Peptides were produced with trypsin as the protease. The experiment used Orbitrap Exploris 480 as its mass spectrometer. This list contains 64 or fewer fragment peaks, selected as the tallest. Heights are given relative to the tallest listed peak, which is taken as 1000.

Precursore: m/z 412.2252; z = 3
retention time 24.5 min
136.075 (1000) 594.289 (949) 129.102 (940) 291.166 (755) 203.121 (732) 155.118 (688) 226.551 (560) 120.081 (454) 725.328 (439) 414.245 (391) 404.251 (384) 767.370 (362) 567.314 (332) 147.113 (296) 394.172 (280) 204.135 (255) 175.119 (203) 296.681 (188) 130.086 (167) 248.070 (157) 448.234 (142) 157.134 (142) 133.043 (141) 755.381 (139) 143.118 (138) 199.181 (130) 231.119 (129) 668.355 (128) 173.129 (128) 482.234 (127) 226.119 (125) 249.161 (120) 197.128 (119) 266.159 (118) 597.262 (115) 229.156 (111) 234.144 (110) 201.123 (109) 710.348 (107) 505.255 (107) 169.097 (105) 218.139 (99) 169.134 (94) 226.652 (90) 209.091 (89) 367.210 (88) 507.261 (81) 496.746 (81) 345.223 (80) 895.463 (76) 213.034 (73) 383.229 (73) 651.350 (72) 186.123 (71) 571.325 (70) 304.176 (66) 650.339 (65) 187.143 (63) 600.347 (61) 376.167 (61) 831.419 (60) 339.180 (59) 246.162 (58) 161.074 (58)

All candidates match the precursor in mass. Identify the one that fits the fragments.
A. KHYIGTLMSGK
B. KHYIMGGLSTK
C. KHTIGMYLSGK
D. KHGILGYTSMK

C = KHTIGMYLSGK.

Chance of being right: 99%
Interpreted peaks: immonium Y = 136.075, y1-H2O = 129.102, y3 = 291.166, y4 = 404.251, y5 = 567.314, y1 = 147.113, y2 = 204.135, y1-NH3 = 130.086, y7 = 755.381, b6 = 668.355, b2 = 266.159, b3 = 367.210, b9-H2O^2 = 507.261, y2-H2O = 186.123, b6-H2O = 650.339, b7 = 831.419
Probably mixed in: IINKGIDSYGR [z=3] - y1 = 175.119, y4 = 482.234, y5 = 597.262, y6 = 710.348, y7 = 767.370, y8 = 895.463